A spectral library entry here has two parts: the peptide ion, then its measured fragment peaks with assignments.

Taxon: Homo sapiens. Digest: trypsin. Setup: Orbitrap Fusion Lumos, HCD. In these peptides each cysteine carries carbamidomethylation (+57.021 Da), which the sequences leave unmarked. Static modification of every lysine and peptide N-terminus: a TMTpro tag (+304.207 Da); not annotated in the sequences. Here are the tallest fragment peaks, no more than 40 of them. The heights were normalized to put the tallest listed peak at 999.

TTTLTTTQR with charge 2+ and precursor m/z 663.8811
1166.618 | 999; 1171.636 | 869; 1165.619 | 840; 1170.633 | 625; 1169.629 | 505; 641.869 | 255;
1164.622 | 229; 175.119 | 218 y_1; 721.443 | 154 b_4; 921.501 | 149 y_8; 654.877 | 141 precursor-H2O²⁺; 822.491 | 128 b_5;
608.359 | 122 b_3; 1122.593 | 117; 1097.592 | 110; 1148.599 | 109; 1127.611 | 105; 1154.615 | 99;
1121.593 | 92; 406.263 | 82 b_1; 1153.616 | 79; 1022.548 | 76; 1126.607 | 72; 286.151 | 71 y_2-NH3;
1094.582 | 67; 178.409 | 67; 1152.614 | 65; 230.170 | 64; 1125.604 | 64; 820.453 | 58 y_7;
905.527 | 56 b_6-H2O; 923.538 | 53 b_6; 1147.606 | 51; 1194.615 | 51; 606.321 | 51 y_5; 1006.575 | 48 b_7-H2O;
1151.607 | 48; 719.405 | 47 y_6; 387.199 | 46 y_3-NH3; 1199.631 | 45
Probability correct: 0.99

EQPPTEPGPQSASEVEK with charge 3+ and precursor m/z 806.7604
562.315 | 999 b_2; 986.510 | 968 b_6; 580.362 | 617 y_2; 178.409 | 484; 451.320 | 470 y_1; 895.504 | 432 y_5;
679.430 | 355 y_3; 380.192 | 288 int. PGPQ; 434.257 | 270 b_1; 717.384 | 243 y_11²⁺ isotope; 716.883 | 227 y_11²⁺; 226.118 | 203 int. QP;
1053.573 | 167 y_7; 857.468 | 162 b_5; 1140.583 | 148 b_8; 808.472 | 147 y_4; 966.541 | 131 y_6; 425.202 | 127 int. PPTE;
178.403 | 123; 968.499 | 123 b_6-H2O; 958.515 | 112 a_6; 520.251 | 106; 269.160 | 98; 534.321 | 91 a_2;
352.197 | 86; 659.367 | 84 b_3; 449.214 | 82; 562.351 | 75 y_2-H2O; 305.214 | 70 intact tag; 639.846 | 70 y_9²⁺;
313.150 | 67 int. PQS; 467.224 | 66 int. PGPQS; 230.170 | 66; 295.139 | 63 int. PQS-H2O; 241.082 | 58; 283.140 | 54 int. GPQ;
278.149 | 53; 534.357 | 53; 942.485 | 50; 598.356 | 50
Probability correct: 0.99

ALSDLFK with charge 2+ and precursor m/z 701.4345
691.395 | 999 b_4; 1241.723 | 955; 1240.726 | 881; 178.409 | 880; 1246.741 | 843; 1245.737 | 660;
451.320 | 658 y_1; 1244.733 | 598; 376.252 | 592 b_1; 711.473 | 526 y_3; 804.479 | 481 b_5; 951.547 | 433 b_6;
598.389 | 398 y_2; 913.532 | 387 y_5; 230.170 | 356; 1026.615 | 333 y_6; 489.336 | 309 b_2; 305.214 | 267 intact tag;
1239.733 | 228; 178.403 | 214; 1172.695 | 210; 1097.652 | 194; 826.499 | 178 y_4; 576.368 | 162 b_3;
348.257 | 144 a_1; 233.180 | 133; 548.374 | 113 a_3; 1169.687 | 111; 1223.705 | 109; 923.552 | 104 a_6;
388.288 | 93; 515.257 | 92; 120.081 | 88 immonium F; 461.341 | 80 a_2; 645.425 | 80; 969.557 | 77;
1228.727 | 71; 1222.714 | 63; 1226.717 | 54; 232.177 | 53
Probability correct: 0.99

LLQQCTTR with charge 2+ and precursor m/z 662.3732
1163.599 | 999; 1168.617 | 913; 1162.600 | 874; 1167.613 | 696; 1166.610 | 579; 369.224 | 321;
437.715 | 280; 1161.602 | 268; 418.299 | 246 b_1; 906.445 | 246 y_7; 175.119 | 225 y_1; 451.320 | 201;
178.410 | 193; 531.383 | 165 b_2; 659.441 | 155 b_3; 576.368 | 135; 230.170 | 116; 1094.572 | 113;
1151.593 | 107; 305.214 | 107 intact tag; 787.500 | 98 b_4; 1145.576 | 97; 390.304 | 84 a_1; 640.360 | 82;
793.361 | 81 y_6; 538.353 | 77; 178.403 | 75; 1019.529 | 68; 1195.606 | 65; 1149.591 | 63;
665.303 | 59 y_5; 487.249 | 59; 760.417 | 59; 1091.562 | 58; 477.299 | 58; 874.422 | 56;
1192.597 | 54; 406.262 | 54; 1191.595 | 54; 233.180 | 51
Probability correct: 0.99

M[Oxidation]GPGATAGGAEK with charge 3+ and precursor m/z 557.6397
451.320 | 999 y_1; 509.271 | 805 b_2; 580.362 | 793 y_2; 663.345 | 720 b_4; 409.213 | 710; 765.442 | 701 y_5;
734.382 | 470 b_5; 418.218 | 332; 452.250 | 330 b_1; 708.421 | 327 y_4; 332.176 | 319; 430.734 | 317;
651.399 | 242 y_3; 444.732 | 215; 835.430 | 202 b_6; 281.679 | 198 y_2-H2O²⁺; 817.419 | 194 b_6-H2O; 562.352 | 186 y_2-H2O;
836.480 | 166 y_6; 178.411 | 164; 670.384 | 145 b_5-CH4SO; 178.404 | 139; 309.155 | 131; 482.248 | 128;
303.665 | 126; 367.695 | 126; 173.092 | 120 int. AT; 395.216 | 118; 400.208 | 114; 473.243 | 114;
289.668 | 112; 706.387 | 109 a_5; 398.735 | 106; 305.214 | 102 intact tag; 599.347 | 98 b_4-CH4SO; 155.081 | 92 int. GP;
145.097 | 88 int. AT-CO; 771.432 | 81 b_6-CH4SO; 377.214 | 81; 906.466 | 80 b_7
Probability correct: 0.99

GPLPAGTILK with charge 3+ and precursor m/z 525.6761
572.373 | 999 b_3; 564.404 | 666 y_2; 451.320 | 479 y_1; 309.156 | 218; 544.378 | 191 a_3; 880.521 | 187 b_7-H2O;
362.236 | 154 b_1; 226.118 | 110 int. PAG; 898.531 | 93 b_7; 178.409 | 91; 740.463 | 90 b_5; 797.484 | 81 b_6;
677.488 | 65 y_3; 468.278 | 63; 567.347 | 60; 141.102 | 53 int. PA-CO; 305.214 | 49 intact tag; 335.217 | 46;
169.097 | 45 int. PA; 226.155 | 43; 483.309 | 42; 187.144 | 42; 230.170 | 41; 327.166 | 37 int. PAGT;
394.245 | 34; 370.735 | 31; 832.431 | 30; 835.557 | 28 y_5; 854.506 | 26; 692.373 | 26;
299.171 | 24; 388.288 | 23; 737.452 | 22; 817.547 | 22 y_5-H2O; 712.468 | 21 a_5; 178.403 | 21;
399.246 | 20; 426.767 | 20; 564.314 | 20; 571.370 | 19
Probability correct: 0.99